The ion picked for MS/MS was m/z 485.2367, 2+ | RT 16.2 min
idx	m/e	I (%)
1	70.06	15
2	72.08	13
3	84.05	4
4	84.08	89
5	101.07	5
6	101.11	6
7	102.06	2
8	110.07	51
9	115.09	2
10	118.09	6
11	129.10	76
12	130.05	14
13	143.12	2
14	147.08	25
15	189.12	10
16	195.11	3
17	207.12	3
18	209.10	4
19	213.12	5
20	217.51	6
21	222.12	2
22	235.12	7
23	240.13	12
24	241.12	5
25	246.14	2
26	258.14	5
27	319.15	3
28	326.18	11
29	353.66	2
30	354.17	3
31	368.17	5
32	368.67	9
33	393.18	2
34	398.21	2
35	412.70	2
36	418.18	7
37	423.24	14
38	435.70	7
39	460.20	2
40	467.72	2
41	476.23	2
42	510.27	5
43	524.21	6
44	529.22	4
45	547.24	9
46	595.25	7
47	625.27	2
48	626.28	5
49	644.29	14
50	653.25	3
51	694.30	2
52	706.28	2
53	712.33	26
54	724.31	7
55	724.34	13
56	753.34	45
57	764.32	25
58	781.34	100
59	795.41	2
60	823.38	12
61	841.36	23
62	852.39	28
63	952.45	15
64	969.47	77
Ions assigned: 118.09: y(1)+ +V, 189.12: y(2)+ +A, 326.18: y(3)+ +H, 423.24: y(4)+ +P, 510.27: y(5)+ +S, 712.33: y(7)+ +SD, 841.36: y(8)+ +E, 258.14: b(2)+ +KE, 460.20: b(4)+ +SD, 547.24: b(5)+ +S, 644.29: b(6)+ +P, 781.34: b(7)+ +H, 852.39: b(8)+ +A, 240.13: b(2)-H2O+, 241.12: b(2)-NH3+, 529.22: b(5)-H2O+, 626.28: b(6)-H2O+, 764.32: b(7)-NH3+, 418.18: b(8)-NH3++, 101.11: a(1)+, 476.23: parent-H2O++, 969.47: parent+, 207.12: internal PH-CO, 209.10: internal HA, 235.12: internal PH, 70.06: Imm-P, 72.08: Imm-V, 84.05: Imm-E-H2O, 84.08: Imm-K-NH3, 102.06: Imm-E, 110.07: Imm-H
ID: KESDSPHAV
Est. probability: 99%
Modifications: none
Molecular formula: C40H64N12O16
Theoretical neutral mass: 968.4563 Da
Precursor mass error: +2.6 ppm
Matched intensity: 66%
Cleavages seen: 7 of 8
Measured neutral mass: 968.459 Da

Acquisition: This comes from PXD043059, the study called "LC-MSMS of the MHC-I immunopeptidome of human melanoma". The analysed material came from Homo sapiens. The sample: extract: MHC class I immunoprecipitated peptides. Protease treatment was omitted before the peptides were measured. Mass spectrometer used: orbitrap.